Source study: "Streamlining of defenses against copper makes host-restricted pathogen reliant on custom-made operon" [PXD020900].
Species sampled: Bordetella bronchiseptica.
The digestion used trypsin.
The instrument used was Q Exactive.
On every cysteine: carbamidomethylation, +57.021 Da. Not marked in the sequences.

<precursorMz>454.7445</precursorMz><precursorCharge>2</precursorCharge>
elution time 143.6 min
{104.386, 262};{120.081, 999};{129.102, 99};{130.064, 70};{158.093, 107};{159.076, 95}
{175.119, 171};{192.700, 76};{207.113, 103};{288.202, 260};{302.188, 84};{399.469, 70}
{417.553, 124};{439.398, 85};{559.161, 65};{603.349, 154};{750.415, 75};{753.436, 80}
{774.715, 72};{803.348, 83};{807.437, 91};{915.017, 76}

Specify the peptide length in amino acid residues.
It contains 8 residues.

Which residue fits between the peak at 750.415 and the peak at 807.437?
The peaks are 57.022 apart, matching glycine (G) with residue mass 57.021.

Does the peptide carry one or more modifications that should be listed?
No, none to report.

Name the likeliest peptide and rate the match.
TGFSLDLR 99%

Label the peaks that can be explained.
120.081 is immonium F, 158.093 is y1-NH3, 159.076 is b2, 175.119 is y1, 288.202 is y2, 603.349 is y5, 750.415 is y6, 807.437 is y7

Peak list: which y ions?
y1, y2, y5, y6 and y7.

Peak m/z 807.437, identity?
Peak at m/z 807.437, assigned y7: the last 7 residues (GFSLDLR), charge 1+.

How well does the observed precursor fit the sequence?
m/z (calc) = 454.7454; error = -2.1 ppm.